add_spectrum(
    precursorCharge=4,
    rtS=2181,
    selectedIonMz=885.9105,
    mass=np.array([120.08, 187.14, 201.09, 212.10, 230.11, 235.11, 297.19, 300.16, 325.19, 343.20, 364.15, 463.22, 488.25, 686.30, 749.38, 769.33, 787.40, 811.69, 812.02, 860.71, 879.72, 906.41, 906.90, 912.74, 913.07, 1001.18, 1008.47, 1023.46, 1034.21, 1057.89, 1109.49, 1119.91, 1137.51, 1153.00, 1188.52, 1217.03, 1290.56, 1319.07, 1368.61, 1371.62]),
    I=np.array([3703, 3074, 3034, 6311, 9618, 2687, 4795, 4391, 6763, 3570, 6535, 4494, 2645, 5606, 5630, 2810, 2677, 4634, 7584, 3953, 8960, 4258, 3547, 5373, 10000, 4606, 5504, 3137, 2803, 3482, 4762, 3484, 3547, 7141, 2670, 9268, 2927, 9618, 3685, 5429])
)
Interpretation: GATIYAEVVGFGASGDAYHMTAPHESGDGMALAMR (confidence 90%)
Modified residues: none
Calculated monoisotopic mass: 3539.5908 Da
Error: +6.2 ppm
Intensity explained: 83%
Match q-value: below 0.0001
Organism: Nitratidesulfovibrio vulgaris
Fragment annotation:
ion	m/z
y7	749.38
y10 +SGD	1008.47
y11 +E	1137.51
y13 +PH	1371.62
y17^2	906.41
y19^2 +AY	1023.46
y21^2 +GD	1109.49
y22^2 +S	1153.00
y23^2 +A	1188.52
y24^2 +G	1217.03
y24^3	811.69
y25^2 +F	1290.56
y25^3	860.71
y26^2 +G	1319.07
y26^3	879.72
y27^2 +V	1368.61
y27^3	912.74
b3 +GAT	230.11
b4 +I	343.20
b3-H2O	212.10
b4-H2O	325.19
b5-H2O	488.25
b8-H2O	787.40
int(AE)	201.09
int(YA)	235.11
int(AEV)	300.16
int(YAE)	364.15
int(YAEV)	463.22
imm. F	120.08
y24^3+i	812.02
y27^3+i	913.07

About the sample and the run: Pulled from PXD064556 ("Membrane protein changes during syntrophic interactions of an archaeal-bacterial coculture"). The study covers Nitratidesulfovibrio vulgaris str. Hildenborough and Methanococcus maripaludis S2. Experimental condition: material: whole cells; medium: CCMA medium, anaerobic, 37 °C; time: stationary phase. Proteins were cut into peptides with trypsin. The fragmentation method was HCD, and the measurements were made on Orbitrap Exploris 480.